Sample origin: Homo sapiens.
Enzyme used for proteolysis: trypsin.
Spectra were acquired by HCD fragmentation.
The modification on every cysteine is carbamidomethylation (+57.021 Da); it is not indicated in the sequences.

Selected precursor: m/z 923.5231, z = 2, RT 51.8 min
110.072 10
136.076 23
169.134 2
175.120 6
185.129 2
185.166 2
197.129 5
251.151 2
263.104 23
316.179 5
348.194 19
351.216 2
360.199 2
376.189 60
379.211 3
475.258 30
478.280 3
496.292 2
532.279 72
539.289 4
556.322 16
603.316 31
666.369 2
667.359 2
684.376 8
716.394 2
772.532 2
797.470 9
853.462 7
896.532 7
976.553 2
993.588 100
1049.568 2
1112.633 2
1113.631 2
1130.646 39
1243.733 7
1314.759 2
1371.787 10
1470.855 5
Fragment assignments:
175.120 y1
360.199 y3
556.322 y5
684.376 y6
797.470 y7
896.532 y8
993.588 y9
1130.646 y10
1243.733 y11
1314.759 y12
1371.787 y13
1470.855 y14
263.104 b2
376.189 b3
475.258 b4
532.279 b5
603.316 b6
716.394 b7
853.462 b8
1049.568 b10
539.289 y5-17
667.359 y6-17
976.553 y9-17
1113.631 y10-17
348.194 a3
169.134 int. PV-28
185.129 int. AI
197.129 int. PV
251.151 int. IH
379.211 int. GAIH
110.072 imm. H
136.076 imm. Y
Best match: (+42.01)-GYIVGAIHPVIQPVGQR [near certain, 99%]
Elemental formula: C85H136N24O22
Theoretical neutral mass: 1845.0261 Da
Mass error: +3.0 ppm
Bonds covered: 13 of 16
Protein match: Raftlin-2 (RFTN2, Q52LD8)
Location: 73-89